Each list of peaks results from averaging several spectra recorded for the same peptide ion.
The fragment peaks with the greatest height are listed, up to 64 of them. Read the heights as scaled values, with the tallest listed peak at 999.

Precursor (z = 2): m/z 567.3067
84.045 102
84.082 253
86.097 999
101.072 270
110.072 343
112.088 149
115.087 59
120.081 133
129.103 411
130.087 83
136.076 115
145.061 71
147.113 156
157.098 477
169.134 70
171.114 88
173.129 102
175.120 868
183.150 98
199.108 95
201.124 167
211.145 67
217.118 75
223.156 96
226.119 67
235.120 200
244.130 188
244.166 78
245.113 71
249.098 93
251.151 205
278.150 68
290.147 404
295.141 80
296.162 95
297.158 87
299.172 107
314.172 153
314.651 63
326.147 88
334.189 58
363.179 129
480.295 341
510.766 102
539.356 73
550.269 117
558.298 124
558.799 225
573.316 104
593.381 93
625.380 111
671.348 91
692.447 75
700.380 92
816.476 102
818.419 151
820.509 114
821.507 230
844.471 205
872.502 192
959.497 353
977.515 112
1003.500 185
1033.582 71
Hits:
#1 IGQFLREDR - 99%
Modified residues: none; Molecular formula: C49H80N16O15; Matched intensity: 43%; Protein match: Cell division protein ZapD (zapD, P36680); Residues the ladder does not order: F4-E7
Ions assigned:
m/z 84.045: imm E-H2O
m/z 86.097: imm L/I
m/z 101.072: imm Q
m/z 112.088: imm R-NH3
m/z 120.081: imm F
m/z 171.114: b2
m/z 175.120: y1
m/z 290.147: y2
m/z 299.172: b3
m/z 510.766: y8++
m/z 558.298: precursor-H2O++
m/z 558.799: precursor-NH3++
m/z 671.348: y5-NH3
m/z 816.476: a7
m/z 818.419: y6-NH3
m/z 844.471: b7
m/z 959.497: b8
m/z 1003.500: y8-NH3

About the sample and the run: Sample from Escherichia coli. Precursor fragmentation: HCD.